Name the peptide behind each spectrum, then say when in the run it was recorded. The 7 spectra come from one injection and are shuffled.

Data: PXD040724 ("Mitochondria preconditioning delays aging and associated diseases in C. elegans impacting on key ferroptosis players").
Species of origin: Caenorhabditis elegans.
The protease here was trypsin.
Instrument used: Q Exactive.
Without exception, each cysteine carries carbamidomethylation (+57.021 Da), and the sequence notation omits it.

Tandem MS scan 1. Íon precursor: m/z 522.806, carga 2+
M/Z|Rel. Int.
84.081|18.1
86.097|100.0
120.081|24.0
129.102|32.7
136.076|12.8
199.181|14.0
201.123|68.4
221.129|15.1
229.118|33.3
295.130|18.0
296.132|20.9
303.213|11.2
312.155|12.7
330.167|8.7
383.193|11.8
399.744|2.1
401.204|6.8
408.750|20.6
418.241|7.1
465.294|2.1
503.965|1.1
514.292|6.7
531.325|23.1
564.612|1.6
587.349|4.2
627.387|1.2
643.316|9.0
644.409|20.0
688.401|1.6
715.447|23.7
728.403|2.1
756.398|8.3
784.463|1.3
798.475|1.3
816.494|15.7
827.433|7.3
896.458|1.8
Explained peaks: imm K-NH3 = 84.081 | imm L/I = 86.097 | y(1)-H2O = 129.102 | a(2) = 201.123 | b(2) = 229.118 | y(2) = 303.213 | b(3)-H2O = 312.155 | b(3) = 330.167 | b(4)-H2O = 383.193 | y(7)-H2O^2 = 399.744 | b(4) = 401.204 | y(7)^2 = 408.750 | y(3) = 418.241 | y(8)^2 = 465.294 | b(5) = 514.292 | y(4) = 531.325 | y(5)-NH3 = 627.387 | y(5) = 644.409 | y(6) = 715.447 | y(7) = 816.494
Possible peptides:
* DLTAILDRK (confident, 99%)
RT: 82.3 min

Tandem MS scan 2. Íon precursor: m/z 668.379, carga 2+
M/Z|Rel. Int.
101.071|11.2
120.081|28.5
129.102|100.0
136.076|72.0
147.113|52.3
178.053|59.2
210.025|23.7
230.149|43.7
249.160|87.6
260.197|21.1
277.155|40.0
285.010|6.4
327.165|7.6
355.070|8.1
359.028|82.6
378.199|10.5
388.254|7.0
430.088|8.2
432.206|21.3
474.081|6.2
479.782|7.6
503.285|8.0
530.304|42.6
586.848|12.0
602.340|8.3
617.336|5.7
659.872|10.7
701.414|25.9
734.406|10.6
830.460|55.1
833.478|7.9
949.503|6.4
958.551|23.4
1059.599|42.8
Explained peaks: imm Q = 101.071 | y(1)-H2O = 129.102 | imm Y = 136.076 | y(1) = 147.113 | int(TK) = 230.149 | a(2) = 249.160 | y(2) = 260.197 | b(2) = 277.155 | b(3) = 378.199 | y(3) = 388.254 | y(8)^2 = 479.782 | y(4) = 503.285 | y(9)^2 = 530.304 | y(10)^2 = 586.848 | y(5) = 602.340 | b(5)-H2O = 617.336 | precursor-NH3^2 = 659.872 | y(6) = 701.414 | b(6) = 734.406 | y(7) = 830.460 | b(7) = 833.478 | y(8) = 958.551 | y(9) = 1059.599
Possible peptides:
* YLTKEVVDQLK (confident, 99%)
RT: 64.1 min

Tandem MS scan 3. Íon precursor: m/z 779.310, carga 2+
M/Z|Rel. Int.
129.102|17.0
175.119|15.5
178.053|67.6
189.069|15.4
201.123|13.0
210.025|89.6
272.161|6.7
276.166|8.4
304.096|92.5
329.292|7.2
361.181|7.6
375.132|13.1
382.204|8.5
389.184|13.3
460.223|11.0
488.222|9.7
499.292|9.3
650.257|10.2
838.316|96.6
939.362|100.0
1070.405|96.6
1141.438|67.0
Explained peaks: y(1) = 175.119 | b(2) = 189.069 | b(3) = 304.096 | y(3) = 361.181 | a(5) = 460.223 | b(5) = 488.222 | y(5) = 650.257 | y(7) = 838.316 | y(8) = 939.362 | y(9) = 1070.405 | y(10) = 1141.438
Possible peptides:
* GMDIAMTGMCEGER (confident, 99%)
RT: 85.5 min

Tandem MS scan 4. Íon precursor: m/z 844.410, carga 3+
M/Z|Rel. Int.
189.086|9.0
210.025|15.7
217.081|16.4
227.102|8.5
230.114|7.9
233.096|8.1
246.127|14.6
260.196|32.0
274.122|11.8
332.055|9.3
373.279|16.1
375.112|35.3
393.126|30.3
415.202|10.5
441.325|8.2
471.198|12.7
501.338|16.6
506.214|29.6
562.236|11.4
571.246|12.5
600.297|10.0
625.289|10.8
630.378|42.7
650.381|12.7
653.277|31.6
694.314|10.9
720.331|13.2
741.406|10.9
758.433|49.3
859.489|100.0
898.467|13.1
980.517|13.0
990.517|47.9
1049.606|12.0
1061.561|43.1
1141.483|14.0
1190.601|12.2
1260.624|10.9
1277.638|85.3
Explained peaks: int(SE-CO) = 189.086 | int(SE) = 217.081 | int(TQ) = 230.114 | b(2) = 233.096 | int(CL-CO) = 246.127 | y(2) = 260.196 | int(CL) = 274.122 | y(3) = 373.279 | b(3)-H2O = 375.112 | b(3) = 393.126 | y(4) = 501.338 | b(4) = 506.214 | y(5) = 630.378 | b(5) = 653.277 | y(6)-NH3 = 741.406 | y(6) = 758.433 | y(7) = 859.489 | y(8) = 990.517 | y(9) = 1061.561 | b(9) = 1141.483 | y(10) = 1190.601 | y(11)-NH3 = 1260.624 | y(11) = 1277.638
Possible peptides:
* MTCLFCLNTLSEAMTQEQILK (confident, 99%)
RT: 175.4 min

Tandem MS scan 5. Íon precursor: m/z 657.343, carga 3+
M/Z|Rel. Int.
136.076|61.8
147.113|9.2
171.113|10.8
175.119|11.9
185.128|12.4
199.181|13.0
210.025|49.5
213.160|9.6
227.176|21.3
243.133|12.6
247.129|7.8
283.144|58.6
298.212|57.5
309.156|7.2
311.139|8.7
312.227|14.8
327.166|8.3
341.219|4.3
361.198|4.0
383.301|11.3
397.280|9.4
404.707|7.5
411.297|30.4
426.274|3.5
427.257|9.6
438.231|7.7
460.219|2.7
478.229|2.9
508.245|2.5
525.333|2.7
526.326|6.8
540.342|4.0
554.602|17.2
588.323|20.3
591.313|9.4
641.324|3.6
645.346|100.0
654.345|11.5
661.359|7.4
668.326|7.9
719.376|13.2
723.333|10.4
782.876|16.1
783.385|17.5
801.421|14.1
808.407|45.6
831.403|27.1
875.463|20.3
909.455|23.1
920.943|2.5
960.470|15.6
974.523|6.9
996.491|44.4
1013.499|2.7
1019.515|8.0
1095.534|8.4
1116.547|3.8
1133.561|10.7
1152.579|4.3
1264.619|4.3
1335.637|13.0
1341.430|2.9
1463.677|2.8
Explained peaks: imm Y = 136.076 | int(GI) = 171.113 | y(1) = 175.119 | int(LQV) = 341.219 | y(2) = 361.198 | y(7)^2 = 404.707 | b(8)^2 = 438.231 | b(4)-H2O = 460.219 | b(4) = 478.229 | y(5) = 588.323 | b(5) = 591.313 | y(6) = 645.346 | b(6) = 719.376 | b(7)-NH3 = 801.421 | y(7) = 808.407 | b(8) = 875.463 | y(8) = 909.455 | b(9) = 974.523 | y(9) = 996.491 | y(11) = 1152.579
Possible peptides:
* SDKFLQVGVSTYGGGIWR (confident, 99%)
Likely co-fragmented peptide: YFPTQAMNFAFKDTYK, 3+, precursor 657.98. Ions: y(1) = 147.113 | b(2) = 311.139 | y(5) = 654.345 | y(8) = 1019.515 | y(9) = 1133.561 | y(11) = 1335.637
RT: 116.4 min

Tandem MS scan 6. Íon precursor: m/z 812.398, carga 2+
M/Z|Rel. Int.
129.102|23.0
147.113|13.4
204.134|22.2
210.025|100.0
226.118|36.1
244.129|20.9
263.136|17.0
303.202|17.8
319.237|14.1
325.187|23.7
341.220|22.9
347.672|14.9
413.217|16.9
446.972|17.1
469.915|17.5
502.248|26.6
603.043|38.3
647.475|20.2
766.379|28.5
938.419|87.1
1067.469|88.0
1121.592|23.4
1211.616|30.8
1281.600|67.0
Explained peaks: a(2) = 129.102 | y(1) = 147.113 | y(2) = 204.134 | b(3)-H2O = 226.118 | b(3) = 244.129 | y(3) = 303.202 | b(4)-H2O = 325.187 | y(7) = 766.379 | y(9) = 938.419 | y(10) = 1067.469 | y(12) = 1281.600
Possible peptides:
* GVSVTLEGDANDYVGK (confident, 99%)
RT: 86.2 min

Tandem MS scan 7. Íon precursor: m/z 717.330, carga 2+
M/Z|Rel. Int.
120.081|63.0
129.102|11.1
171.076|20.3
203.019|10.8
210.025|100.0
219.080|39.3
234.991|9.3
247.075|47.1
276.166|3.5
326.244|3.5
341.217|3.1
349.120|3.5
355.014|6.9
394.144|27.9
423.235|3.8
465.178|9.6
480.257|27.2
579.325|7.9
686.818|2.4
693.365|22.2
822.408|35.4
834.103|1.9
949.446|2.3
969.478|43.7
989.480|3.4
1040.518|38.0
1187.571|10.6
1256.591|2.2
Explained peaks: imm F = 120.081 | a(2) = 219.080 | b(2) = 247.075 | y(2) = 276.166 | b(3) = 394.144 | y(3) = 423.235 | b(4) = 465.178 | y(4) = 480.257 | y(5) = 579.325 | y(6) = 693.365 | y(7) = 822.408 | y(8) = 969.478 | y(9) = 1040.518
Possible peptides:
* DMFAFENVGFTR (confident, 99%)
RT: 141.4 min